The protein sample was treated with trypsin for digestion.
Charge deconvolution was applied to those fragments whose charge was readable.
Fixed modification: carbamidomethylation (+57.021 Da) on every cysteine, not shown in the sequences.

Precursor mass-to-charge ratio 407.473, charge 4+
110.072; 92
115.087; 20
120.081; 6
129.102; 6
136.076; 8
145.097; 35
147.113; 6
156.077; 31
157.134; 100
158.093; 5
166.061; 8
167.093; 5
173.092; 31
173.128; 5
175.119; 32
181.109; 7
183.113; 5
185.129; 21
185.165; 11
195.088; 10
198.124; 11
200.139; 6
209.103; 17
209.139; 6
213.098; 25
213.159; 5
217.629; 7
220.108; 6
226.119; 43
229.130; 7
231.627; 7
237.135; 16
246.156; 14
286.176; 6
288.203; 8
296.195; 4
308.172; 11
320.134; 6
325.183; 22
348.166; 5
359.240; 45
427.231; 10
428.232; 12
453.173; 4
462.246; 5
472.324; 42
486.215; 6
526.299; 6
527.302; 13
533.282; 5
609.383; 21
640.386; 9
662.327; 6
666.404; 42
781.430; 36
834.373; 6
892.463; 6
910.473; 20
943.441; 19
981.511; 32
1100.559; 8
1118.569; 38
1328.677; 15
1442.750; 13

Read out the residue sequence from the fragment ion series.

Precursor m/z 407.473 at 4+ works out to 1625.863 Da neutral mass.

We read the y series from the C-terminus, starting from water plus a proton (19.018):
y1 175.119: +156.101 = R
y2 246.156: +71.037 = A
y3 359.240: +113.084 = L/I
y4 472.324: +113.084 = L/I
y5 609.383: +137.059 = H
y6 666.404: +57.021 = G
y7 781.430: +115.026 = maybe D
y8 910.473: +129.043 = E
y9 981.511: +71.038 = A
y10 1118.569: +137.058 = H
y ion 1442.750: +324.181 = an open gap
What is left from the last y ion to MH+: 184.12 = a gap, perhaps A + L/I

Putting the steps together: <184.12><324.181>HAE<115.026>GHLLAR. This is not a full sequence. L is written for L/I.

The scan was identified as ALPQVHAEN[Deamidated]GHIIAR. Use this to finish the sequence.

AL accounts for the 184.12 gap (calc. 184.121).
PQV accounts for the 324.181 gap (calc. 324.180).
N[Deamidated] accounts for the 115.026 gap (calc. 115.027).
The peptide's calculated mass is 1625.864 Da.

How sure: almost certain
Annotation: 110.07 -> Imm-H, 157.13 -> a(2), 158.09 -> y(1)-NH3, 167.09 -> int GH-CO, 175.12 -> y(1), 181.11 -> int HA-CO, 185.13 -> b(2), 195.09 -> int GH, 198.12 -> int PQ-CO, 209.10 -> int HA, 209.14 -> int VH-CO, 226.12 -> int PQ, 229.13 -> y(2)-NH3, 237.14 -> int VH, 246.16 -> y(2), 308.17 -> int VHA, 359.24 -> y(3), 453.17 -> int HAEN[Deamidated], 462.25 -> int PQVH, 472.32 -> y(4), 533.28 -> int PQVHA, 609.38 -> y(5), 662.33 -> int PQVHAE, 666.40 -> y(6), 781.43 -> y(7), 892.46 -> y(8)-H2O, 910.47 -> y(8), 981.51 -> y(9), 1100.56 -> y(10)-H2O, 1118.57 -> y(10), 1328.68 -> y(12)-NH3, 1442.75 -> y(13)